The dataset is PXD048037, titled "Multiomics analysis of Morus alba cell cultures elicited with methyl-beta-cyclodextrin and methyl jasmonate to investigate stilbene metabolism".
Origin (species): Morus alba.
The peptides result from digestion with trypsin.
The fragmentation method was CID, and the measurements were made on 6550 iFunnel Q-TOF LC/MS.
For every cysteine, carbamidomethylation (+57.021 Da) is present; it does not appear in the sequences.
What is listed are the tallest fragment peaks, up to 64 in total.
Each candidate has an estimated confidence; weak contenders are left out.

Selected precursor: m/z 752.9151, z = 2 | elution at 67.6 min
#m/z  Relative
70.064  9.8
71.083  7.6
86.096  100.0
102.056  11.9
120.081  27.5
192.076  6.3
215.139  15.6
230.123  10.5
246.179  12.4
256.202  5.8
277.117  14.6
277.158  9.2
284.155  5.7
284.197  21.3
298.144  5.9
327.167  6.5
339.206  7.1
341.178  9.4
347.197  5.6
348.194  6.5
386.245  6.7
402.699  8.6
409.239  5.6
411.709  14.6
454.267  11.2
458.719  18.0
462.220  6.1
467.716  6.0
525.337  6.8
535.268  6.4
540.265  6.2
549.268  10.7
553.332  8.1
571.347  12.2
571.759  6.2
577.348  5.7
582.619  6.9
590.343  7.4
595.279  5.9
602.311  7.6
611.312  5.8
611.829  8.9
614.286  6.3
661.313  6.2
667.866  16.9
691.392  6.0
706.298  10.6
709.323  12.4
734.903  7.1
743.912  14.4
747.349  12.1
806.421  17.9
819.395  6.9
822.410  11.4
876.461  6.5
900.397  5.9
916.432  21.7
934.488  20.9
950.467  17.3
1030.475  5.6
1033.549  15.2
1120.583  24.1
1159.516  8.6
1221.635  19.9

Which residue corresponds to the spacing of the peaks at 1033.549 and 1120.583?
The gap comes to 87.034. The residue that fits is serine (S), residue mass 87.032.

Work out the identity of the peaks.
86.096 [immonium L/I] | 1120.583 [y11] | 284.197 [b3] | 934.488 [y9] | 1221.635 [y12] | 806.421 [y8] | 667.866 [y13++] | 215.139 [internal IT] | 1033.549 [y10] | 743.912 [precursor-H2O++] | 246.179 [y2] | 571.347 [b6] | 454.267 [b5-H2O] | 553.332 [b6-H2O] | 602.311 [y12-H2O++] | 590.343 [y6] | 691.392 [y7] | 256.202 [a3] | 611.312 [y12++]

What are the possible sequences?
GLITSVQDTASSVVK
Confidence: very strong, 99%
Next best: none
Probable second peptide in the scan: AHAESVNLQFENPLDEDTAR, charge 3, m/z 752.69; its peaks: 595.279 [b6] | 706.298 [y6] | 709.323 [b7] | 822.410 [b8] | 916.432 [y8] | 950.467 [b9] | 1030.475 [y9] | 1159.516 [y10]